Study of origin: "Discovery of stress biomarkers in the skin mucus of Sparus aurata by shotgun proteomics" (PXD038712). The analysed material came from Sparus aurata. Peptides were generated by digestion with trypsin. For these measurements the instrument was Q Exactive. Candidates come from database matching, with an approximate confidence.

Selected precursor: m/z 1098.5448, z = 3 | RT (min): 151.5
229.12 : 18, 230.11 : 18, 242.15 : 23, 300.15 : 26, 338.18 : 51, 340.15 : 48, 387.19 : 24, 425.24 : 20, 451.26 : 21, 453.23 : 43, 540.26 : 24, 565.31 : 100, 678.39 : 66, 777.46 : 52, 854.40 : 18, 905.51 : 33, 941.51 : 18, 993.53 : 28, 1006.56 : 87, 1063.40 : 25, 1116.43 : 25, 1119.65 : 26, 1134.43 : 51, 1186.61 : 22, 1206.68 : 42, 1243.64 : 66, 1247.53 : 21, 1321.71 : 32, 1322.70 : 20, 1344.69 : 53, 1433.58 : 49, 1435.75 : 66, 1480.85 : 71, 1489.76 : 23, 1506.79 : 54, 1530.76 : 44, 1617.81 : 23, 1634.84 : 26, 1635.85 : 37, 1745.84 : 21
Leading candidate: LASDTEDSDEALADILQANDSLTQVINLYR
Confidence: 0.90
Alternatives: none close
Mods: none; Molecular formula: C139H225N37O55; Monoisotopic mass: 3292.5947 Da; Backbone bonds with an ion: 18 of 29; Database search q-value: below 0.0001; Protein's organism: Sparus aurata
Labelled peaks:
229.12 : 18 = internal DI, 230.11 : 18 = internal TQ, 242.15 : 23 = internal LQ, 300.15 : 26 = internal LAD, 338.18 : 51 = y(2), 340.15 : 48 = unknown, 387.19 : 24 = b(4), 425.24 : 20 = unknown, 451.26 : 21 = y(3), 453.23 : 43 = unknown, 540.26 : 24 = unknown, 565.31 : 100 = y(4), 678.39 : 66 = y(5), 777.46 : 52 = y(6), 854.40 : 18 = unknown, 905.51 : 33 = y(7), 941.51 : 18 = unknown, 993.53 : 28 = unknown, 1006.56 : 87 = y(8), 1063.40 : 25 = b(10), 1116.43 : 25 = b(11)-18, 1119.65 : 26 = y(9), 1134.43 : 51 = b(11), 1186.61 : 22 = unknown, 1206.68 : 42 = y(10), 1243.64 : 66 = unknown, 1247.53 : 21 = b(12), 1321.71 : 32 = y(11), 1322.70 : 20 = unknown, 1344.69 : 53 = unknown, 1433.58 : 49 = b(14), 1435.75 : 66 = y(12), 1480.85 : 71 = unknown, 1489.76 : 23 = y(13)-17, 1506.79 : 54 = y(13), 1530.76 : 44 = unknown, 1617.81 : 23 = y(14)-17, 1634.84 : 26 = y(14), 1635.85 : 37 = y(14) M+1, 1745.84 : 21 = unknown